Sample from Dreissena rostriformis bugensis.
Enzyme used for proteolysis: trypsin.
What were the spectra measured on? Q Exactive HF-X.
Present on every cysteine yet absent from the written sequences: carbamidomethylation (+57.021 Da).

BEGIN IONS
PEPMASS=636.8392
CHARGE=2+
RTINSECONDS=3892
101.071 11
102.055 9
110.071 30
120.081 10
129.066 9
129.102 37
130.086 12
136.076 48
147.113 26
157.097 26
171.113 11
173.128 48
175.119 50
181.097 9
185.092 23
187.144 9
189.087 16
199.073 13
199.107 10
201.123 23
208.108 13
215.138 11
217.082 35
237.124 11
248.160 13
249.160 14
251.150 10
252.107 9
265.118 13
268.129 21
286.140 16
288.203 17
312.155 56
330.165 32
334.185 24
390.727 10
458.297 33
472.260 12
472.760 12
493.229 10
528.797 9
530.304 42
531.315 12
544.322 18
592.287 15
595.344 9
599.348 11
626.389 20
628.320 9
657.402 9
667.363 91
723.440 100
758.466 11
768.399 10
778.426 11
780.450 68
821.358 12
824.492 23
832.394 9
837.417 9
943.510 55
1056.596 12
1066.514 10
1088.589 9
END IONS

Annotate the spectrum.
147.113 → y1 +K
248.160 → y2 +T
458.297 → y4 +PI
626.389 → y6 +PA
723.440 → y7 +P
824.492 → y8 +T
1088.589 → y10 +TY
185.092 → b2 +SP
286.140 → b3 +T
129.102 → y1-H2O
130.086 → y1-NH3
268.129 → b3-H2O
157.097 → a2
136.076 → imm Y

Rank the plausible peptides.
SPTYTPPAPITK
Conf.: fairly high